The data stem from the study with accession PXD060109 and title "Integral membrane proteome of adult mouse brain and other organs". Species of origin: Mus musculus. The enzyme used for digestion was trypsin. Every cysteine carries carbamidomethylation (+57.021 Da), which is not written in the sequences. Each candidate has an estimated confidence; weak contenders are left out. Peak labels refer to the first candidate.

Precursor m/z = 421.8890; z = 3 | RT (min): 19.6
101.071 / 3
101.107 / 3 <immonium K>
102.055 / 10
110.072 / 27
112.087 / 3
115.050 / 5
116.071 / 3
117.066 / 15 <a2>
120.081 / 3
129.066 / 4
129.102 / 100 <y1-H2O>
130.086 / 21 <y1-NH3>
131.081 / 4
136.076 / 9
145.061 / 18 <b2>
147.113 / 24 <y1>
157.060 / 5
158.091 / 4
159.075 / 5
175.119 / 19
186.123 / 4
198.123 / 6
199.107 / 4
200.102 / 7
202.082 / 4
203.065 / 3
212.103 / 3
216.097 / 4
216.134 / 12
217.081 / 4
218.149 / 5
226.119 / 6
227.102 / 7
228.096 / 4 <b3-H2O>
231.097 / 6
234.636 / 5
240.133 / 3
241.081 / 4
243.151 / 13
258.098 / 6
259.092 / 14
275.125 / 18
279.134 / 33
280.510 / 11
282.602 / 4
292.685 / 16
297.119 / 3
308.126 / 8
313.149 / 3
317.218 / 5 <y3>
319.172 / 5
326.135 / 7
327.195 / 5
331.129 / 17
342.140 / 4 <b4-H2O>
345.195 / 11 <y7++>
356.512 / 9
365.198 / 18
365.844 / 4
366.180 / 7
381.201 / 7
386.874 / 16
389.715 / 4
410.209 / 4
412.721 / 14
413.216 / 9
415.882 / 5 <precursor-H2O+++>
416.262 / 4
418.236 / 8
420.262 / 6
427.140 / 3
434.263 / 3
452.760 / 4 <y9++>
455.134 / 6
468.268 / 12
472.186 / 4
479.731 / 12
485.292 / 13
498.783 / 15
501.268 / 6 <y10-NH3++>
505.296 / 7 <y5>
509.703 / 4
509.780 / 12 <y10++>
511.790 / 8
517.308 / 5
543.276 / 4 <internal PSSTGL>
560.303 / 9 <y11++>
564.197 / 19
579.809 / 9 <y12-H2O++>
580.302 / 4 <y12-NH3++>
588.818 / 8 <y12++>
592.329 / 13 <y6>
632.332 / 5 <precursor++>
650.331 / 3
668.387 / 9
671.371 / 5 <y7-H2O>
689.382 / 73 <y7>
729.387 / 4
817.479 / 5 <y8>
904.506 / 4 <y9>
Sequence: SGTNSKPSSTGLK
Conf.: 99%
Theoretical neutral mass: 1262.6466 Da
Error: -1.2 ppm
Backbone bonds with an ion: 10 of 12
Source protein: Ras-related protein Rab-13 (Rab13, Q9DD03)
Position in protein: 178-190
Taxon: Mus musculus
Order not shown by the fragments: S9-T10, G11-L12